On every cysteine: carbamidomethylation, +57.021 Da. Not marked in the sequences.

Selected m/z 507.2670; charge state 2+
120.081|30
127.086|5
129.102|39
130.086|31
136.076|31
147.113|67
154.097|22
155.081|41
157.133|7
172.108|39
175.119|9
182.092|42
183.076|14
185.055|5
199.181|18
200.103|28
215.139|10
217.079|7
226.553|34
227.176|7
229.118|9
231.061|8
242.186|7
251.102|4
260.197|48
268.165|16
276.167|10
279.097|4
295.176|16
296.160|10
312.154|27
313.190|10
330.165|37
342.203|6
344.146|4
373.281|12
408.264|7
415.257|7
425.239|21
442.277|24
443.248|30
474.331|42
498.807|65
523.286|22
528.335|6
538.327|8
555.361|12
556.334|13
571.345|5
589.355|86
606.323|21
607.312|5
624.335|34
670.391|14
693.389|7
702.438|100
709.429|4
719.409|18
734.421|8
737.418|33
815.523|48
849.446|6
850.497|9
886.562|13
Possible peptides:
1. DDLDLPLGR: 0.80
2. something else: 0.20
What each peak is:
| m/z | ion |
|---|---|
| 175.12 | y1 |
| 231.06 | b2 |
| 344.15 | b3 |
| 442.28 | y4 |
| 555.36 | y5 |
| 670.39 | y6 |

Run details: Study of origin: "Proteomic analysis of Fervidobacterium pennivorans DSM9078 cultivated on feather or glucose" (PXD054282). Sample origin: Fervidobacterium pennivorans DSM 9078. The sample: strain: DSM 9078; genome: CP003260. The proteins were cleaved with trypsin. Acquired on Orbitrap Exploris 480.